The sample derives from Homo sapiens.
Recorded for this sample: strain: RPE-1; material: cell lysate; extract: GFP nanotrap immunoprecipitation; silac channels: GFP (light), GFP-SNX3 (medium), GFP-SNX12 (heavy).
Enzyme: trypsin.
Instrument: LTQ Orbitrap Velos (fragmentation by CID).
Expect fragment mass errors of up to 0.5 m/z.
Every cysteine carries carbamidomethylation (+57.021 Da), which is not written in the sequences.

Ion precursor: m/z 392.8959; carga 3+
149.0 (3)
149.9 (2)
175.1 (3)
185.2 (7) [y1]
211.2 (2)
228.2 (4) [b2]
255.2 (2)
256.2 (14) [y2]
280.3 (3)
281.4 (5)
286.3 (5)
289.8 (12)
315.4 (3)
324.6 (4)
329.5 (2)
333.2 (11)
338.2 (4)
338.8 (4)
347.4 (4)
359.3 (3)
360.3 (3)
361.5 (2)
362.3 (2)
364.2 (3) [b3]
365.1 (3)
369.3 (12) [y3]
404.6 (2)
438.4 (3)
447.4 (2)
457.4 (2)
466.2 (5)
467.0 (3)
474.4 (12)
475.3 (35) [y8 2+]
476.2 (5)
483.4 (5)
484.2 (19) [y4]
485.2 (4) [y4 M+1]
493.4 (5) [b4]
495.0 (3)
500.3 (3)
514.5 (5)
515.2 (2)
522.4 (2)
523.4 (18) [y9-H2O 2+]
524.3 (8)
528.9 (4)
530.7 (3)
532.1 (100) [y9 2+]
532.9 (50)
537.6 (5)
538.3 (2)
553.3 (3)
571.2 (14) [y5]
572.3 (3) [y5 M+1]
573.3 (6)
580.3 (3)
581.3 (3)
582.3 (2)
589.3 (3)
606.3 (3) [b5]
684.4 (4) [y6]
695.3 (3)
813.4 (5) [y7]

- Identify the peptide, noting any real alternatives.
  INK[+8.0142]ELSDLAR[+10.0083]
Assignment confidence: 99%